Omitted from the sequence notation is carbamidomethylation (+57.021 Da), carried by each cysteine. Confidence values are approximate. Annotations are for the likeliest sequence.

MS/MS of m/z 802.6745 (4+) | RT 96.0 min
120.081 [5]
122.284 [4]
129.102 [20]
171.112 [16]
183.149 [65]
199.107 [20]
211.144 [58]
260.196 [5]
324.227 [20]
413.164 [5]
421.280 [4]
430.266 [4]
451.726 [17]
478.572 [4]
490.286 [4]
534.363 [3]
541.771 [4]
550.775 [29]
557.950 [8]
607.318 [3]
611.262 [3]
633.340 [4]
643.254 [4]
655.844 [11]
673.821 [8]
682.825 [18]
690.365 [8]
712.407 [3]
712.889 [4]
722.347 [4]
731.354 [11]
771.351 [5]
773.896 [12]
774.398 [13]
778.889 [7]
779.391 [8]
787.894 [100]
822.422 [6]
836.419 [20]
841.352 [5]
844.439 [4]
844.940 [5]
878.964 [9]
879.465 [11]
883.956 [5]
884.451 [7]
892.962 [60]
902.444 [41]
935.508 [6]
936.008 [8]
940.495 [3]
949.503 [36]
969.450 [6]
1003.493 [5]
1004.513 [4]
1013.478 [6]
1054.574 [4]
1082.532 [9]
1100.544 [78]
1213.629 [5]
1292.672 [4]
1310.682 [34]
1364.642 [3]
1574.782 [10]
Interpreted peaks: [(787.894, "b14(2+)"), (1100.544, "y10"), (183.149, "PI-CO internal"), (892.962, "b16(2+)"), (211.144, "PI internal"), (902.444, "y8"), (949.503, "b17(2+)"), (1310.682, "y12"), (550.775, "y10(2+)"), (836.419, "b15(2+)"), (324.227, "IPI internal"), (199.107, "PT internal"), (682.825, "b12(2+)"), (451.726, "y8(2+)"), (171.112, "PT-CO internal"), (774.398, "b7"), (655.844, "y12(2+)"), (731.354, "b13(2+)"), (1574.782, "b14"), (1082.532, "y10-H2O"), (557.950, "b15(3+)"), (779.391, "b14-H2O(2+) iso1"), (673.821, "b12-H2O(2+)"), (690.365, "y6"), (778.889, "b14-H2O(2+)"), (884.451, "b16-H2O(2+) iso1"), (1003.493, "y9"), (260.196, "y2"), (1213.629, "y11"), (883.956, "b16-H2O(2+)"), (413.164, "PDAE internal"), (430.266, "b4"), (722.347, "b13-H2O(2+)"), (541.771, "y10-H2O(2+)"), (490.286, "y4"), (1292.672, "y12-H2O"), (421.280, "PIPI internal"), (633.340, "b17(3+)"), (643.254, "PDAETE internal"), (1054.574, "b19(2+)"), (940.495, "b26(3+)"), (534.363, "PIPIL internal"), (1364.642, "b12"), (611.262, "PTPDAE internal"), (607.318, "y11(2+)")]
Rank 1: TSKLTQDSRMESPIPILPLPTPDAETEKL (99%)
Mods: none | Molecular formula: C140H235N35O48S | Calculated monoisotopic mass: 3206.6744 Da | Share of listed intensity explained: 86% | Backbone bonds with an ion: 16 of 28 | Protein match: Septin-5 (SEPTIN5, Q99719) | Cleavage: one end was not made by the enzyme | Residues whose order the peaks leave open: T1-L4, T5-D7, S8-S12, P22-D23, A24-E25, K28-L29

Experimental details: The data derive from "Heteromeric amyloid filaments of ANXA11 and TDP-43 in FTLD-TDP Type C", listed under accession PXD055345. In terms of species, the sample is from Homo sapiens. Recorded for this sample: material: prefrontal cortex, sarkosyl-insoluble filament extract; clinical group: FTLD-TDP type C; extract: sarkosyl-insoluble, chymotrypsin digest; fraction: 1. For digestion, chymotrypsin was used. Setup: Q Exactive Plus, HCD.